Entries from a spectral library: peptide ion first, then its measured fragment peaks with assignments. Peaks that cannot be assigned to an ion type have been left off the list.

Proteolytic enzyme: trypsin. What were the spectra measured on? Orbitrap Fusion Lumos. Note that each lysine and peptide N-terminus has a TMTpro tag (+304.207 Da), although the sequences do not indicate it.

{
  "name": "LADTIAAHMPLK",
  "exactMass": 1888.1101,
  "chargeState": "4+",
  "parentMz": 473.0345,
  "productMz": [110.071, 209.102, 269.106, 280.139, 305.214, 331.232, 340.143, 390.303, 393.224, 411.180, 418.297, 451.318, 489.334, 500.798, 536.317, 540.311, 549.316, 564.402, 576.369, 592.856, 604.360, 661.454, 677.414, 687.399, 705.409, 792.494, 871.524, 889.536, 942.559, 960.569],
  "intensity": [23, 8, 12, 54, 11, 5, 8, 8, 6, 13, 45, 47, 33, 3, 9, 6, 6, 16, 3, 3, 53, 100, 7, 13, 28, 22, 3, 4, 7, 6],
  "ion": ["imm(H)", "int. AH", "int. HM", "int. AAH", "whole tag", "y3++", "int. AHM", "a1", "int. IAAH", "int. AAHM", "b1", "y1", "b2", "y6++", "y7++", "b8-H2O++", "b8++", "y2", "a3", "y8++", "b3", "y3", "a4", "b4-H2O", "b4", "y4", "b6-H2O", "b6", "b7-H2O", "b7"]
}
Conf.: secure

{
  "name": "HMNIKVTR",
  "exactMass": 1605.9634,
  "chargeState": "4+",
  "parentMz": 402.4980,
  "productMz": [110.071, 175.118, 221.641, 305.214, 344.182, 375.233, 404.272, 414.278, 442.272, 460.814, 517.834, 583.354, 687.355],
  "intensity": [34, 20, 36, 78, 19, 14, 25, 23, 100, 27, 32, 21, 13],
  "ion": ["imm(H)", "y1", "b1++", "whole tag", "b3++", "y3", "y4++", "a1", "b1", "y5++", "y6++", "y7++", "b3"]
}
Conf.: secure

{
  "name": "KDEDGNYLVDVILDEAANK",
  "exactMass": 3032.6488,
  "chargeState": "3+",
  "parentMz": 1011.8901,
  "productMz": [305.215, 426.776, 451.321, 548.809, 565.363, 636.399, 707.435, 715.873, 772.414, 818.464, 821.950, 836.474, 870.456, 870.952, 879.462, 928.997, 951.504, 985.539, 1064.592, 1099.584, 1177.678, 1199.638, 1276.745, 1391.768, 1490.843],
  "intensity": [3, 4, 12, 13, 14, 20, 11, 29, 42, 4, 15, 9, 3, 7, 100, 38, 20, 12, 21, 10, 13, 2, 4, 7, 3],
  "ion": ["whole tag", "b2++", "y1", "b4++", "y2", "y3", "y4", "b7++", "b8++", "y5-H2O", "b9++", "y5", "b10-H2O++", "b10-NH3++", "b10++", "b11++", "y6", "b12++", "y7", "b14++", "y8", "b16++", "y9", "y10", "y11"]
}
Conf.: secure